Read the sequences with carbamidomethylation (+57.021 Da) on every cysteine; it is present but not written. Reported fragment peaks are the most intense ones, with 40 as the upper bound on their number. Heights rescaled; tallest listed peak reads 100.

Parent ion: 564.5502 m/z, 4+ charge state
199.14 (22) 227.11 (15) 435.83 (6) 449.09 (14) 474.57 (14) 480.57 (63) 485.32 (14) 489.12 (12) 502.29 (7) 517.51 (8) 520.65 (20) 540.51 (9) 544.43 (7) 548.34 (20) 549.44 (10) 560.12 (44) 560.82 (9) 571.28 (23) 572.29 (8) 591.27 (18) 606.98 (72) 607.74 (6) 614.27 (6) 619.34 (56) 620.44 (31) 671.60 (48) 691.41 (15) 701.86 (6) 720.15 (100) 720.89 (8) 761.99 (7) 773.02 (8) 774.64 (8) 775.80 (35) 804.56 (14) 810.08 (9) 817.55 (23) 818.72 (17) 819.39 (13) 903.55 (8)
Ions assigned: 720.15 [y13++]; 606.98 [y11++]; 480.57 [y13+++]; 619.34 [b5]; 671.60 [y12++]; 560.12 [precursor-H2O++++]; 817.55 [b7]; 571.28 [y10++]; 548.34 [b4]; 485.32 [y8++]; 819.39 [y15++]; 810.08 [y15-H2O++]
Peptide candidates:
1. RYEVAPTPEATAPLREAVER, probability 0.99
Modified residues: none
Elemental formula: C98H159N29O32
Calculated monoisotopic mass: 2254.1706 Da
Matched intensity: 58%
Backbone bonds with an ion: 7 of 19
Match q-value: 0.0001
Protein: Aldo/keto reductase (BK022_13765, A0A1S1P3H4)
Protein positions: 43-62
Measured neutral mass: 2254.172 Da

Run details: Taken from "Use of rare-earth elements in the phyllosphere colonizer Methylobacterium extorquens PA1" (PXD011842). The sample was taken from Methylorubrum extorquens PA1. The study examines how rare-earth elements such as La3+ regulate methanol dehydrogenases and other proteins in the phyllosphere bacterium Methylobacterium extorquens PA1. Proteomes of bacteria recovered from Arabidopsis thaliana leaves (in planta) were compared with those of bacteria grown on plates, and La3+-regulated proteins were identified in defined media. Recorded for this sample: strain: PA1; material: bacterial cells; setting: in planta (Arabidopsis thaliana phyllosphere). The proteins underwent trypsin digestion. MS/MS on Orbitrap Fusion, fragmentation by HCD. MS2 resolution: low (0.5 m/z tolerance).